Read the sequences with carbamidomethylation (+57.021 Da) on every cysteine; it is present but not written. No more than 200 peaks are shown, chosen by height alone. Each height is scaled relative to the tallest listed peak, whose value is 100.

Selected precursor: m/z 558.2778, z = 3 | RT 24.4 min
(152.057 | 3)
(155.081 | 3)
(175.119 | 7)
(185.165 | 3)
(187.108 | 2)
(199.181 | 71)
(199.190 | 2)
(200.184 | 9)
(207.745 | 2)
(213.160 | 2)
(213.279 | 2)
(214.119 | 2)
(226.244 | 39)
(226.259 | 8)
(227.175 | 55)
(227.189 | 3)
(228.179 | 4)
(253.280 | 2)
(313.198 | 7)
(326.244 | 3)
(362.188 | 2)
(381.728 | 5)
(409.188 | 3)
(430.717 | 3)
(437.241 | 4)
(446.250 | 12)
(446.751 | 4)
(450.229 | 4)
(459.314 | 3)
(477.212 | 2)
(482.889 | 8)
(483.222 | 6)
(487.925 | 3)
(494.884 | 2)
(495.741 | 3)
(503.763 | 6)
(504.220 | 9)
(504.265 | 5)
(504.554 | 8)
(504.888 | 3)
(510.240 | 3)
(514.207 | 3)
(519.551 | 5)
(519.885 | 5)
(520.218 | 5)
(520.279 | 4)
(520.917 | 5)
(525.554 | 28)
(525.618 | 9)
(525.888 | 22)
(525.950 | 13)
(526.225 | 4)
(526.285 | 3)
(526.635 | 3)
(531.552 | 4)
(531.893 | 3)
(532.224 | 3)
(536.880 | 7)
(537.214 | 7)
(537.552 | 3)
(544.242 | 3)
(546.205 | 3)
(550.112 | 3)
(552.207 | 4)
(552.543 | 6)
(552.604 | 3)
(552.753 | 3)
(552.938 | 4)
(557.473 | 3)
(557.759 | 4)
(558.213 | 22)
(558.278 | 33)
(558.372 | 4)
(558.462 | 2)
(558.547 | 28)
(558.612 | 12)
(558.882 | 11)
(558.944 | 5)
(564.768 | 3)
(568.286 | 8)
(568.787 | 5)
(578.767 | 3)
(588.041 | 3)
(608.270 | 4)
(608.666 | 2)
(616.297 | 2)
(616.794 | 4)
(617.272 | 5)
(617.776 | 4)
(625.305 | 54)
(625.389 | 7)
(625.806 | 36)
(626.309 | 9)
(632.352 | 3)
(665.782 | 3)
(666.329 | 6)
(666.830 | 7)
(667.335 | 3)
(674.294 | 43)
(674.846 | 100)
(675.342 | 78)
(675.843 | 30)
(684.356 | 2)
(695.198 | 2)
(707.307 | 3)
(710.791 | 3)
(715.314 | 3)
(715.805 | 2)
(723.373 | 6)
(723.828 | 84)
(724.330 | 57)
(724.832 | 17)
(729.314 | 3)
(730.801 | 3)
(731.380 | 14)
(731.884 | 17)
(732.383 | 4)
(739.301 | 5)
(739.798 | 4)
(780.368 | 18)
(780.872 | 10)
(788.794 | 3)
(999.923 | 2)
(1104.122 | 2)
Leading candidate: LLVNEDEHPS(ph)KRR (99%)
Chemical formula: C67H114N23O25P; Monoisotopic mass: 1671.8094 Da; Precursor mass error: +1.3 ppm; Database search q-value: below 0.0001; Order not shown by the fragments: P9-S10, K11-R12
Identified fragments: 175.119 (y1), 185.165 (int(LV-CO)), 199.181 (a2), 200.184 (a2 isotope), 213.160 (int(LV)), 214.119 (int(VN)), 227.175 (b2), 228.179 (b2 isotope), 313.198 (y5-H3PO4++), 326.244 (b3), 362.188 (y5++), 381.728 (y6-H3PO4++), 430.717 (y6++), 446.250 (y7-H3PO4++), 446.751 (y7-H3PO4++ isotope), 459.314 (y3), 482.889 (y11+++), 483.222 (y11+++ isotope), 503.763 (y8-H3PO4++), 504.265 (y8-H3PO4++ isotope), 525.618 (p-H3PO4+++), 525.950 (p-H3PO4+++ isotope), 526.285 (p-H3PO4+++ 2nd isotope), 544.242 (y8-NH3++), 552.604 (p-NH3+++), 552.753 (y8++), 552.938 (p-NH3+++ isotope), 558.278 (p+++), 568.286 (y9-H3PO4++), 568.787 (y9-H3PO4++ isotope), 608.270 (y9-H2O++), 617.272 (y9++), 617.776 (y9++ isotope), 625.305 (y10-H3PO4++), 625.389 (y5-H3PO4), 625.806 (y10-H3PO4++ isotope), 626.309 (y10-H3PO4++ 2nd isotope), 665.782 (y10-NH3++), 674.294 (y10++), 674.846 (y11-H3PO4++), 675.342 (y11-H3PO4++ isotope), 675.843 (y11-H3PO4++ 2nd isotope), 684.356 (b6), 715.314 (y11-NH3++), 723.373 (y5), 723.828 (y11++), 724.330 (y11++ isotope), 724.832 (y11++ 2nd isotope), 731.380 (y12-H3PO4++), 731.884 (y12-H3PO4++ isotope), 732.383 (y12-H3PO4++ 2nd isotope), 780.368 (y12++), 780.872 (y12++ isotope)

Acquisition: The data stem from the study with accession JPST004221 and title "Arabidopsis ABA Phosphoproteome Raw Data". Biological source: Arabidopsis thaliana. Sample details: strain: Col-0; genotype: wild type; material: shoot; treatment: abscisic acid (ABA); dose: 50 µM; time: 90 min; extract: phosphopeptide enrichment (HAMMOC). Digestion was done with trypsin. MS instrument: Q Exactive | fragmentation: HCD.